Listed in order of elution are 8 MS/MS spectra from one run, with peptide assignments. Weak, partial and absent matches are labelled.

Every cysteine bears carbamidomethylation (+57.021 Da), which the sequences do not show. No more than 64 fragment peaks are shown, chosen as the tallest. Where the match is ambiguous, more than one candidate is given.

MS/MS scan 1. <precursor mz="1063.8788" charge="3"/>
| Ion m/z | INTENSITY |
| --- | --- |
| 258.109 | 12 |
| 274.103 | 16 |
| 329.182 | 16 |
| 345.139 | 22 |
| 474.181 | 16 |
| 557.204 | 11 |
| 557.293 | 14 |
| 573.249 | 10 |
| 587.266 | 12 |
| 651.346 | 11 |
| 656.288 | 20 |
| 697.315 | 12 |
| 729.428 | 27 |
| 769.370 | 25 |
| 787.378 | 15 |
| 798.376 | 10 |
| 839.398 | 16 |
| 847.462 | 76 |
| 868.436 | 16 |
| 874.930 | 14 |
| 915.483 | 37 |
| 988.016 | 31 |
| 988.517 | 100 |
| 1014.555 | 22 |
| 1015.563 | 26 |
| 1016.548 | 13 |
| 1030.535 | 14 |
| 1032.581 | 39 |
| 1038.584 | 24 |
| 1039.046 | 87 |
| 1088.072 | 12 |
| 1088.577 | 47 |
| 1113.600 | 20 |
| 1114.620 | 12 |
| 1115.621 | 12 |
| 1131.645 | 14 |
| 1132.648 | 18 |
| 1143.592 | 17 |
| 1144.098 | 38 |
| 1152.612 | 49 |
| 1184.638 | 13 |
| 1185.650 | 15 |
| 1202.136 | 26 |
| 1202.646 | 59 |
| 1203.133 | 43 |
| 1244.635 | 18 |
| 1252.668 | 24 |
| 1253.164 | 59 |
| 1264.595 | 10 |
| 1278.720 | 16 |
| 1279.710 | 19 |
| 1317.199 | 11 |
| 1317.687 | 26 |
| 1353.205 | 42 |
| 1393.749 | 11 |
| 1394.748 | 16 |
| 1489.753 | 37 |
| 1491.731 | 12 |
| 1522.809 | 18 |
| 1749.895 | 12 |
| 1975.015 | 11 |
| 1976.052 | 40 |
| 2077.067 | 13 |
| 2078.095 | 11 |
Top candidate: IVSGEAETVQVTPENLQ(+0.98)DFVGKPVFTVER [likely, 70%] / IVSGEAETVQVTPEN(+0.98)LQDFVGKPVFTVER [long shot, 25%]
Peak assignments for the first candidate:
  258.109 internal GEA
  274.103 internal SGE
  329.182 internal TVQ
  557.293 b6
  651.346 y5
  769.370 b8-H2O
  787.378 b8
  847.462 y7
  868.436 b9-H2O
  988.517 y17++
  1014.555 y9-H2O
  1015.563 y9-NH3
  1030.535 y18-NH3++
  1032.581 y9
  1039.046 y18++
  1088.577 y19++
  1113.600 b11
  1114.620 y10-NH3
  1115.621 y10-NH3 M+1
  1131.645 y10
  1132.648 y10 M+1
  1143.592 y20-H2O++
  1144.098 y20-NH3++
  1152.612 y20++
  1202.136 y21++
  1202.646 y21++ M+1
  1252.668 y22++
  1253.164 y22++ M+1
  1278.720 y11
  1317.199 y23++
  1393.749 y12
  1394.748 y12 M+1
  1522.809 y13
  1749.895 y15
  1976.052 y17
  2077.067 y18

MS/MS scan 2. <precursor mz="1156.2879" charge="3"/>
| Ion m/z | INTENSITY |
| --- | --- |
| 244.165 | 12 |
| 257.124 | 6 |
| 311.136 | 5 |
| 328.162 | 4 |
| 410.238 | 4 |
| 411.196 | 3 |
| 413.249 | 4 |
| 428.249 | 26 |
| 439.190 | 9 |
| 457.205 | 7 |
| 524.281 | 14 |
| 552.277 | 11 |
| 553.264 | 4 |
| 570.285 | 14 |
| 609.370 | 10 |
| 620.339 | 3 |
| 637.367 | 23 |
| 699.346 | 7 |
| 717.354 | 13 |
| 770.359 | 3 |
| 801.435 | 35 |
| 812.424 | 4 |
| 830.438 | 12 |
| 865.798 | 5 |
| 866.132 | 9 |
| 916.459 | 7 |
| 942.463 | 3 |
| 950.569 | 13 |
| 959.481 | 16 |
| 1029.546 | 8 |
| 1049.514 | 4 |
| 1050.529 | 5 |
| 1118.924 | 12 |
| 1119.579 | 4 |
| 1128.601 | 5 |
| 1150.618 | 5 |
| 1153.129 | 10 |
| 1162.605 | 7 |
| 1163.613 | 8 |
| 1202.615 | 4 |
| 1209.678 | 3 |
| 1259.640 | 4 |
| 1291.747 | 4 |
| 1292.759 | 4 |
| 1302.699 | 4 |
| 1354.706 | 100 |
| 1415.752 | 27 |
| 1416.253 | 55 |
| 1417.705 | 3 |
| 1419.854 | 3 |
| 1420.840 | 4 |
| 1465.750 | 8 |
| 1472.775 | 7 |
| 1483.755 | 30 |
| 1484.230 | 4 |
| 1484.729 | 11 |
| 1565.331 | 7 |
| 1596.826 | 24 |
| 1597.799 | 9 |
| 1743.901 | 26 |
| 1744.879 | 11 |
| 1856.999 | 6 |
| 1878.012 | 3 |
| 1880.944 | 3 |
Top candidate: unknown

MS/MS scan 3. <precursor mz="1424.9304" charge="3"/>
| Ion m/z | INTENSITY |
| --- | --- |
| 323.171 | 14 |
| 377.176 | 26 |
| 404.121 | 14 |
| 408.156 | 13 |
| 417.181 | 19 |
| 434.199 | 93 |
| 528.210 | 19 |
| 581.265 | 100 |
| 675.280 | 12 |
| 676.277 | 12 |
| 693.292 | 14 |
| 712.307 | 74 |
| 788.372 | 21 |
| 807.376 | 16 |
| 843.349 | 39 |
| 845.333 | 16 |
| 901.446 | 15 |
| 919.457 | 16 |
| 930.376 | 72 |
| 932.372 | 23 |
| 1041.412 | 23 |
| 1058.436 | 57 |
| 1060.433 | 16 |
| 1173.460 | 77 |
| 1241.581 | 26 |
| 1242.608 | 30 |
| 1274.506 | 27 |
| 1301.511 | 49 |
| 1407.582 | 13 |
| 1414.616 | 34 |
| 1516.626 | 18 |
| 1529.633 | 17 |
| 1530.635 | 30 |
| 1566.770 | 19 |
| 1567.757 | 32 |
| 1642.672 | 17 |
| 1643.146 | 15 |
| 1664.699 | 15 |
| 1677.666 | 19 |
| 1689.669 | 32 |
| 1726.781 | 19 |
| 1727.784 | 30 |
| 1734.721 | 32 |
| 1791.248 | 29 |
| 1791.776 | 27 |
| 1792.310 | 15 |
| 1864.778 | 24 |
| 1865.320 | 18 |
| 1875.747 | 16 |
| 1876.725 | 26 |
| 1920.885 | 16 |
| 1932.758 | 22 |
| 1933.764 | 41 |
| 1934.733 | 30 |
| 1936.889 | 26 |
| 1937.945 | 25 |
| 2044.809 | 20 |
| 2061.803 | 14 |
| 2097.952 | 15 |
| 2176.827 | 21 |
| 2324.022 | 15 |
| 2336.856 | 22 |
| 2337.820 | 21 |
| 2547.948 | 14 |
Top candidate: EGVMEFLLANHPLDCPICDQ(+0.98)GGECDLQDQSMMFGSDR [likely, 80%] / EGVMEFLLANHPLDCPICDQGGECDLQDQSMMFGSDR at M+1 [long shot, 10%]
Peak assignments for the first candidate:
  377.176 y3
  404.121 internal GGEC
  408.156 internal MEF
  417.181 b4
  434.199 y4
  528.210 b5-H2O
  581.265 y5
  675.280 b6-H2O
  693.292 b6
  712.307 y6
  788.372 b7-H2O
  843.349 y7
  845.333 y14++
  901.446 b8-H2O
  919.457 b8
  930.376 y8
  1041.412 y9-NH3
  1058.436 y9
  1173.460 y10
  1241.581 b11
  1301.511 y11
  1414.616 y12
  1529.633 y13
  1530.635 y13 M+1
  1566.770 b14
  1677.666 y29++
  1689.669 y14
  1726.781 b15
  1727.784 b15 M+1
  1875.747 y16
  1932.758 y17
  1933.764 y17 M+1
  2061.803 y18
  2176.827 y19
  2324.022 b20-NH3
  2336.856 y20

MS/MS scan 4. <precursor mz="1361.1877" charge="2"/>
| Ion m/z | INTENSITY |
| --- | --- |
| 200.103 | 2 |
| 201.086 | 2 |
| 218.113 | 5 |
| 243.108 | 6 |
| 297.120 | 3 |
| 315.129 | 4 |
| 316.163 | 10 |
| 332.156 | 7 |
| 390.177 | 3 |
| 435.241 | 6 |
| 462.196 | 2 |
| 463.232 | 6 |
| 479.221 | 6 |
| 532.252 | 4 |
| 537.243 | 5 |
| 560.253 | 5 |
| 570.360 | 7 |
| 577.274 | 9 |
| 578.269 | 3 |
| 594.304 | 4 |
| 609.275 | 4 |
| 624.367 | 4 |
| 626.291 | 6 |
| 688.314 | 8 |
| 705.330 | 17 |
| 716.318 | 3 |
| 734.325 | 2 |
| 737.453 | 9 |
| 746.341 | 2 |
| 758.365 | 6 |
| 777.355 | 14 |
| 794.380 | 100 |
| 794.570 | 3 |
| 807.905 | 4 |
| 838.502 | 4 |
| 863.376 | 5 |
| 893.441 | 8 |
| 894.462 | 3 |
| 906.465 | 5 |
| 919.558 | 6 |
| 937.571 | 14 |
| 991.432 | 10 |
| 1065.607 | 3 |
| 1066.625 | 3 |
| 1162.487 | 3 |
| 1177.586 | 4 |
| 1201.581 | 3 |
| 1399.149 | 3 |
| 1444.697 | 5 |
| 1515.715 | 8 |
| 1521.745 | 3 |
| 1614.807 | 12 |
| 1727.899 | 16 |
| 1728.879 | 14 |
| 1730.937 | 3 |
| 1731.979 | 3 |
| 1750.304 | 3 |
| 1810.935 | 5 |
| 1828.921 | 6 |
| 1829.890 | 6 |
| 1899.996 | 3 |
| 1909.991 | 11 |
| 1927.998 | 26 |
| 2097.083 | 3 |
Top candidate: SLAEDFAEQPIKDAVITVPAFFNQA [near certain, 99%]
Stretches of unproven order: S1-A7, P10-I11, K12-D13, P19-A20, Q24-A25
Peak assignments:
  200.103 y2-H2O
  201.086 y2-NH3
  218.113 y2
  243.108 internal NQ
  315.129 y3-NH3
  316.163 internal PAF
  332.156 y3
  390.177 internal FNQ
  462.196 y4-NH3
  463.232 internal PAFF
  479.221 y4
  537.243 internal FFNQ
  577.274 internal PAFFN
  609.275 y5-NH3
  624.367 internal PIKDAV
  626.291 y5
  705.330 internal PAFFNQ
  716.318 b7-H2O
  734.325 b7
  758.365 b14++
  777.355 y7-NH3
  794.380 y7
  807.905 b15++
  863.376 b8
  893.441 y8
  906.465 b17-NH3++
  991.432 b9
  1201.581 b11
  1444.697 b13
  1515.715 b14
  1614.807 b15
  1727.899 b16
  1730.937 y16
  1810.935 b17-H2O
  1828.921 b17
  1899.996 a18
  1909.991 b18-H2O
  1927.998 b18

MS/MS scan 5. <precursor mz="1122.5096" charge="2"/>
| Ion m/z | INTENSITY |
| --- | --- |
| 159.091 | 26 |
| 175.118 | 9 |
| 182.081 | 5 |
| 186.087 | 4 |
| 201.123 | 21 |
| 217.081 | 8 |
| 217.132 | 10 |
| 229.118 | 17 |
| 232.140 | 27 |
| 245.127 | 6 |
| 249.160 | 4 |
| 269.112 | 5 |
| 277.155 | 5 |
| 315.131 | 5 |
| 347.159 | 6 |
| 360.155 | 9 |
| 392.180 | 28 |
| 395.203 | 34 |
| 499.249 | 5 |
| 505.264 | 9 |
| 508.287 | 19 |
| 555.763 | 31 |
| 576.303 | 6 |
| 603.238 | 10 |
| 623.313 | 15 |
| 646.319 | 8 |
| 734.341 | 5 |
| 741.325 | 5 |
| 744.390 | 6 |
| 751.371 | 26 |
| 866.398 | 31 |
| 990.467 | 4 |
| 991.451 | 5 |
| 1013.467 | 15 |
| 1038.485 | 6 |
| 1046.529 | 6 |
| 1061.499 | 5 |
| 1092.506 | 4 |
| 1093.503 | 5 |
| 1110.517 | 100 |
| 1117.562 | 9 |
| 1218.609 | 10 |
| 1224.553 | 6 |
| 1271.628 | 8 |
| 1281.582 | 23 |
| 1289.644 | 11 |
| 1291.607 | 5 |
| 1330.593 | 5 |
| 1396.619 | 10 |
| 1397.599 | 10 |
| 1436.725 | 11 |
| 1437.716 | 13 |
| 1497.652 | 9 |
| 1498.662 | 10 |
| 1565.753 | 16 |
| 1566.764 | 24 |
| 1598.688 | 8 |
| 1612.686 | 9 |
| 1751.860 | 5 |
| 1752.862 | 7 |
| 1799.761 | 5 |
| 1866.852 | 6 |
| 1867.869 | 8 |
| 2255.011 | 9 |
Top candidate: GQELAFPLSPDWQVDYESY [likely, 80%]
Peak assignments:
  159.091 imm(W)
  182.081 y1
  186.087 b2
  269.112 y2
  315.131 b3
  499.249 b5
  646.319 b6
  1598.688 y13
  1799.761 y15-NH3

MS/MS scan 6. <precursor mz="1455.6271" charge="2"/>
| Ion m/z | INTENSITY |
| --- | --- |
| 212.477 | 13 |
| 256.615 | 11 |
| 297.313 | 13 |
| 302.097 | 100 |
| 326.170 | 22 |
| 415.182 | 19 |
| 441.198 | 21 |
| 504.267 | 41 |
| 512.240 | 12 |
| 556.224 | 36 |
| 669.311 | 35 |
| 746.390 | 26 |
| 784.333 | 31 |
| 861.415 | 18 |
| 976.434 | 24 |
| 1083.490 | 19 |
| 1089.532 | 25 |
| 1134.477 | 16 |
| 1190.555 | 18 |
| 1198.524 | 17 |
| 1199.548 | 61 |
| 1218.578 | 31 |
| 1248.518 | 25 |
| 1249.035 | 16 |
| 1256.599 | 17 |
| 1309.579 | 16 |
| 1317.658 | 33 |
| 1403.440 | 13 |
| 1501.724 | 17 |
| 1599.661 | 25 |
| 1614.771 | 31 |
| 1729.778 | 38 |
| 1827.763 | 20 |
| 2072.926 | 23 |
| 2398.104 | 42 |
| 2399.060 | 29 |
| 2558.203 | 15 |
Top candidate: DGELPVEDDIDLS(+79.97)DVELDDLEKDEL [very likely, 95%]
Stretches of unproven order: D1-E3, V6-I10, S13-D14, L20-E21, K22-L25
Peak assignments:
  302.097 b3
  326.170 internal PVE
  415.182 b4
  441.198 internal PVED
  504.267 y4
  512.240 b5
  556.224 internal PVEDD
  669.311 internal PVEDDI
  746.390 y6
  861.415 y7
  976.434 y8
  1083.490 b10
  1089.532 y9
  1198.524 b11
  1199.548 y21-H3PO4++
  1218.578 y10
  1317.658 y11
  1599.661 y13
  1614.771 y14-H3PO4
  1729.778 y15-H3PO4
  1827.763 y15
  2072.926 y18-H3PO4
  2398.104 y21-H3PO4
  2399.060 y20

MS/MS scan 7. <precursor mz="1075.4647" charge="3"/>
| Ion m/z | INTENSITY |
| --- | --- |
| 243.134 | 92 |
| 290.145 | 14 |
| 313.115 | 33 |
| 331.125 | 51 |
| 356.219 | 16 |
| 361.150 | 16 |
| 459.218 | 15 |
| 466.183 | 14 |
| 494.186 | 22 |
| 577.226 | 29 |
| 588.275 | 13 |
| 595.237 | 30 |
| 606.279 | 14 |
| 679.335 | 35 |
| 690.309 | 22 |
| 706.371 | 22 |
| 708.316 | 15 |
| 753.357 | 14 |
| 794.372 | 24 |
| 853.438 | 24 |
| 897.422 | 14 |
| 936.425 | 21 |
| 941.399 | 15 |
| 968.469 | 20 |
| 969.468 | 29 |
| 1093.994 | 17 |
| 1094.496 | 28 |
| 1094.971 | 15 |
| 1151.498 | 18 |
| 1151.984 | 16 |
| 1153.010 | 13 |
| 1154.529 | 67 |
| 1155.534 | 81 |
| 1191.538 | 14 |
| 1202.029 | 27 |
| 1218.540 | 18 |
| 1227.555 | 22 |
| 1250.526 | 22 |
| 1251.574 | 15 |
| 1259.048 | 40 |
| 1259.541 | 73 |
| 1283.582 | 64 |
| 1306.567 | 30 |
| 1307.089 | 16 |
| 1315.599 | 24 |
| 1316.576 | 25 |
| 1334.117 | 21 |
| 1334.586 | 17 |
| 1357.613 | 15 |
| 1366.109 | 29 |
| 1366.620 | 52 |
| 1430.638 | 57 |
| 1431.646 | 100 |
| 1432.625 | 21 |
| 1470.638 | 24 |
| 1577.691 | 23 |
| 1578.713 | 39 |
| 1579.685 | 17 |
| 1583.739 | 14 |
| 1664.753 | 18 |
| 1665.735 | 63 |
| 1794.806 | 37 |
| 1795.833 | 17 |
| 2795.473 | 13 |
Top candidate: DTNYTLNTDSLDW(+31.99)ALYDHLM(+15.99)DFLEDR [very likely, 85%]
Stretches of unproven order: D1-N3, S10-D12, W13-Y16, H18-L19, F22-E24, D25-R26
Peak assignments:
  290.145 y2
  313.115 b3-H2O
  331.125 b3
  494.186 b4
  577.226 b5-H2O
  595.237 b5
  679.335 y5
  690.309 b6-H2O
  708.316 b6
  794.372 y6
  936.425 y14++
  941.399 y7
  1093.994 y17++
  1094.496 y17++ M+1
  1151.498 y18++
  1191.538 y9
  1202.029 y19++
  1250.526 y20-NH3++
  1259.048 y20++
  1259.541 y20++ M+1
  1283.582 y21-CH4SO++
  1306.567 y10
  1307.089 y21-NH3++
  1315.599 y21++
  1334.117 y22-CH4SO++
  1357.613 y22-NH3++
  1366.109 y22++
  1366.620 y22++ M+1

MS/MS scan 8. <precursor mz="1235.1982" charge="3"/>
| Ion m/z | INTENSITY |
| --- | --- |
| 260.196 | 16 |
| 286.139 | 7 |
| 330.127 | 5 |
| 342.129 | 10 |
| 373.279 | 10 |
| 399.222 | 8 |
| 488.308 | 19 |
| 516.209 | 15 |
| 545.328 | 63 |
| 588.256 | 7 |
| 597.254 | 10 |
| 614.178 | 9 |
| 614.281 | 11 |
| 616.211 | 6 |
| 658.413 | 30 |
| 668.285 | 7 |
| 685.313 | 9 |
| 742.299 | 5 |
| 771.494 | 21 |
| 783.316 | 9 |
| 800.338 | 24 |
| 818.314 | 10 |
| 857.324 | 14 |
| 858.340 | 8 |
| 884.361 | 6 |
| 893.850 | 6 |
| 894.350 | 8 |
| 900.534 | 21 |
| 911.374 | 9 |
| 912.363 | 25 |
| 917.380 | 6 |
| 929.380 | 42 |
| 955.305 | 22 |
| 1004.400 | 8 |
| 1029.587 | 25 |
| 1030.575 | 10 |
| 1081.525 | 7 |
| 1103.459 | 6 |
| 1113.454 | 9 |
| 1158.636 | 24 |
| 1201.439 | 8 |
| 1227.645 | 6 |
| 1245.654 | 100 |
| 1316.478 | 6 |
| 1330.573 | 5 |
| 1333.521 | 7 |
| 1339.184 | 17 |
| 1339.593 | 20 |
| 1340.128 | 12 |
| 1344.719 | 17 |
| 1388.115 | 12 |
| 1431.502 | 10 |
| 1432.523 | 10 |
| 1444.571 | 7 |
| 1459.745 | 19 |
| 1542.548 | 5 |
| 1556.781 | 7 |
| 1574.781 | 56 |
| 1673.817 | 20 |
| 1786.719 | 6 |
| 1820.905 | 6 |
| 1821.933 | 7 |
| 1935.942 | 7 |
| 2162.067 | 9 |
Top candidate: ALENGEADEPSFS(+79.97)DPEDFVDDVSEEELLGDILK [likely, 80%] / ALENGEADEPS(+79.97)FSDPEDFVDDVSEEELLGDILK [long shot, 15%]
Peak assignments for the first candidate:
  260.196 y2
  286.139 internal LGD
  330.127 internal VDD
  342.129 internal DEP
  373.279 y3
  399.222 internal LLGD
  488.308 y4
  545.328 y5
  597.254 b6-NH3
  614.281 b6
  658.413 y6
  668.285 b7-NH3
  685.313 b7
  771.494 y7
  783.316 b8-NH3
  800.338 b8
  900.534 y8
  911.374 b9-H2O
  912.363 b9-NH3
  929.380 b9
  1029.587 y9
  1081.525 y19++
  1113.454 b11
  1158.636 y10
  1227.645 y11-H2O
  1245.654 y11
  1330.573 y23-H2O++
  1339.593 y23++
  1344.719 y12
  1388.115 y24++
  1444.571 b14-H3PO4
  1459.745 y13
  1542.548 b14
  1556.781 y14-H2O
  1574.781 y14
  1673.817 y15
  1820.905 y16
  1935.942 y17
  2162.067 y19

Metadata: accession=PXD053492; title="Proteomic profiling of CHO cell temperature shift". The material is from Cricetulus griseus. Sample details: strain: CHO-K1 (monoclonal antibody producing); material: cells; medium: SFM-II; treatment: temperature shift to 31 °C. Digestion enzyme: trypsin. The instrument was Orbitrap Eclipse, and the fragmentation method was HCD.